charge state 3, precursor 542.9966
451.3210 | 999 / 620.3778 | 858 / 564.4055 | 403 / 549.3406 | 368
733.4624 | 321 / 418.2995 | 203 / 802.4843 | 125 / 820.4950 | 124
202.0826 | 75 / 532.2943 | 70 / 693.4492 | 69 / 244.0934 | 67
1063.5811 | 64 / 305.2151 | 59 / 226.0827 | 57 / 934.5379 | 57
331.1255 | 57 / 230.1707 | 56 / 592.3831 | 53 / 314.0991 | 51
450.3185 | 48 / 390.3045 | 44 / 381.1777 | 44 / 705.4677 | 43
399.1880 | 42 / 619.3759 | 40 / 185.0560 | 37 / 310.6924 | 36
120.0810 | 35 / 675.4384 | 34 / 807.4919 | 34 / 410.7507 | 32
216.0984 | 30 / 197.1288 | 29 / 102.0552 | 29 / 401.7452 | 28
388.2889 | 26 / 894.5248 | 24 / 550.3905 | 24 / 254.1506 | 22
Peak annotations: y1 +K[+304.2071] 451.3210; y2 +I 564.4055; y3 +E 693.4492; y4 +N 807.4919; y5 +S 894.5248; b1 +[+304.2071]-L 418.2995; b2 +M 549.3406; b3 +A 620.3778; b4 +L 733.4624; b5 +S 820.4950; b6 +N 934.5379; b7 +E 1063.5811; y3-H2O 675.4384; b5-H2O 802.4843; a1 390.3045; a3 592.3831; a4 705.4677; SN internal 202.0826; NE-CO internal 216.0984; NE-H2O internal 226.0827; NE internal 244.0934; SNE internal 331.1255; imm E 102.0552; whole tag 305.2151
Putative peptide: [+304.2071]-LMALSNEIK[+304.2071], 99%
Calculated monoisotopic mass: 1625.9672 Da; Error: +0.5 ppm; Matched intensity: 87%; Cleavages seen: 8 of 8; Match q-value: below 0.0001; From protein: Myomesin 2 (Myom2, Q14BI5); Organism: Mus musculus; Measured neutral mass: 1625.968 Da; Order not fixed by the main ion series: none

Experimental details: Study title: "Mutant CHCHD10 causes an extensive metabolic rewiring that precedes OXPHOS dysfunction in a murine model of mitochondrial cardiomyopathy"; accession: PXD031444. The specimen is from Mus musculus. Conditions of this sample: material: heart. Digestion: trypsin. Fragment spectra were generated by HCD and measured on Orbitrap Fusion Lumos.